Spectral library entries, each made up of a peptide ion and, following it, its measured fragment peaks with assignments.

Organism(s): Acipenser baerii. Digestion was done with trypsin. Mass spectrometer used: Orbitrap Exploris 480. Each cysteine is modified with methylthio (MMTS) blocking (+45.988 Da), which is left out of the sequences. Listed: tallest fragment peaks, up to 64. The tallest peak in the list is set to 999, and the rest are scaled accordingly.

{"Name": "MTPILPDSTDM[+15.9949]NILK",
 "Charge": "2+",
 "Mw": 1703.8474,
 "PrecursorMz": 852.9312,
 "ms2": [[104.053,11,"immonium M"],[147.112,18,"y1"],[160.079,54],[171.113,10],[183.149,317,"internal PI-CO"],[205.100,46,"a2"],[211.144,435,"internal PI"],[215.086,19,"b2-H2O"],[228.170,23],[233.095,44,"b2"],[260.197,21,"y2"],[301.151,27],[312.154,123],[324.228,192,"internal PIL"],[330.147,37,"b3"],[415.237,69,"a4"],[425.268,41],[443.231,74,"b4"],[455.266,25],[487.299,14],[516.195,19,"internal PDSTD"],[528.323,24,"a5"],[538.306,58,"b5-H2O"],[556.317,36,"b5"],[634.360,47,"y5"],[777.269,28],[826.355,34],[850.439,21,"y7"],[873.497,27],[890.354,72],[937.463,82,"y8"],[986.420,15],[988.493,19,"y9-CH4SO"],[1003.439,51],[1052.494,56,"y9"],[1058.528,11],[1067.537,33],[1085.547,451,"y10-CH4SO"],[1100.492,12],[1131.530,71,"y10-H2O"],[1149.545,999,"y10"],[1198.634,79,"y11-CH4SO"],[1262.631,263,"y11"],[1375.713,26,"y12"],[1408.770,41,"y13-CH4SO"],[1472.774,95,"y13"]]}
Reliability: 99%

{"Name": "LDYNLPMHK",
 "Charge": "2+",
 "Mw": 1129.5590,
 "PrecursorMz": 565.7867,
 "ms2": [[101.070,181],[102.052,68],[104.052,120,"immonium M"],[110.071,413,"immonium H"],[115.086,58],[120.081,155],[129.096,294],[130.083,83],[136.076,580,"immonium Y"],[147.113,146,"y1"],[157.139,58],[175.118,214],[183.123,152],[185.127,111],[188.070,145],[199.177,770],[201.122,166,"a2"],[205.098,65],[211.143,49],[227.169,672],[229.116,191,"b2"],[237.134,88],[251.103,76],[266.162,89,"y2-H2O"],[276.156,46],[278.113,112],[284.172,211,"y2"],[336.203,113],[366.158,63,"internal PMH"],[387.192,49],[417.214,64],[435.270,48],[443.228,49],[494.255,69,"y4-H2O"],[506.225,72,"b4"],[512.265,497,"y4"],[518.308,117],[556.316,50],[573.351,88],[599.311,57],[605.278,52],[617.379,164],[623.325,58],[625.360,139,"y5"],[635.386,91],[643.264,107],[659.386,70],[685.365,75],[692.308,209],[694.368,130],[702.389,87],[739.397,178,"y6"],[771.349,114],[789.361,999],[789.364,299],[795.417,102],[884.438,88],[902.454,680,"y7"],[902.467,108],[923.469,90],[1017.489,195,"y8"],[1071.679,112],[1127.634,361],[1464.704,131]]}
Reliability: 99%

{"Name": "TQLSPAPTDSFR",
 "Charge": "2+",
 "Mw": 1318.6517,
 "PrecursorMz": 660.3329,
 "ms2": [[101.071,73,"immonium Q"],[110.071,74],[119.081,228],[126.055,37],[129.098,122],[136.075,14],[141.102,13],[147.113,13],[169.102,63],[171.086,23],[173.128,31],[175.119,60,"y1"],[181.109,25],[185.092,23,"internal SP"],[195.076,105],[197.137,33],[202.116,33,"a2"],[204.086,15],[209.104,61],[230.113,601,"b2"],[240.099,13],[242.149,17,"internal QL"],[283.106,12],[290.161,25],[308.169,23],[329.181,20,"internal QLS"],[331.199,34],[339.166,15],[343.197,118,"b3"],[361.676,36,"y6++"],[402.221,31],[409.219,129,"y3"],[412.219,31,"b4-H2O"],[430.232,34,"b4"],[722.347,254,"y6"],[754.374,46],[793.386,69,"y7"],[831.422,18],[890.437,999,"y8"],[898.434,38],[949.481,25],[977.468,552,"y9"],[1011.509,52],[1072.543,40,"y10-H2O"],[1077.589,60],[1090.555,491,"y10"],[1110.577,63],[1116.499,43],[1181.619,31]]}
Reliability: 99%

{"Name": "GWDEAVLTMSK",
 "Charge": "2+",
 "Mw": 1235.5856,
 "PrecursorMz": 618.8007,
 "ms2": [[104.053,51,"immonium M"],[110.072,20],[127.050,15],[130.068,137],[132.081,405],[136.076,20],[147.111,65,"y1"],[159.091,88,"immonium W"],[171.103,34],[185.098,20],[187.086,265],[199.091,63],[201.088,12,"internal EA"],[216.113,610,"a2"],[219.080,17,"internal MS"],[234.145,160,"y2"],[237.125,21],[242.077,67],[244.107,581,"b2"],[247.076,16],[285.091,31],[296.197,17],[300.153,19,"internal EAV"],[302.114,41,"internal WD"],[316.114,141,"internal DEA"],[328.170,18],[347.176,16,"y3-H2O"],[359.135,158,"b3"],[365.189,189,"y3"],[415.182,85,"internal DEAV"],[466.236,347,"y4"],[528.266,41],[579.317,383,"y5"],[611.305,59],[629.318,60],[678.385,328,"y6"],[749.422,398,"y7"],[878.465,298,"y8"],[975.478,100,"y9-H2O"],[993.492,999,"y9"],[1026.512,28]]}
Reliability: 99%

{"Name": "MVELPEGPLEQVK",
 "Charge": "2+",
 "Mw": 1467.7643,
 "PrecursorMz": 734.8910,
 "ms2": [[102.052,14],[104.053,46,"immonium M"],[129.101,36,"y1-H2O"],[136.075,39],[141.103,13],[143.118,36],[147.111,51,"y1"],[158.100,29],[169.097,17],[171.115,62],[175.120,13],[183.132,22],[197.129,15],[201.124,15,"internal VE-CO"],[203.121,282,"a2"],[211.134,17],[215.139,31],[219.150,24],[226.118,38],[229.119,33,"internal VE"],[229.167,13],[231.116,244,"b2"],[235.144,30],[239.154,34],[284.124,10,"internal PEG"],[313.189,13],[327.167,14],[332.163,14,"a3"],[342.188,29],[360.159,364,"b3"],[374.220,28],[445.253,18],[458.298,13],[473.241,29,"b4"],[623.304,40,"internal PEGPLE"],[713.405,57],[716.330,19],[751.359,42],[770.442,149,"y7"],[850.431,50],[899.486,59,"y8"],[906.453,25],[978.521,33,"y9-H2O"],[996.536,999,"y9"],[1109.626,126,"y10"],[1187.513,22],[1205.593,20,"b11-H2O"],[1220.599,49],[1238.664,86,"y11"],[1492.751,32],[1692.867,45],[1917.994,45]]}
Reliability: 99%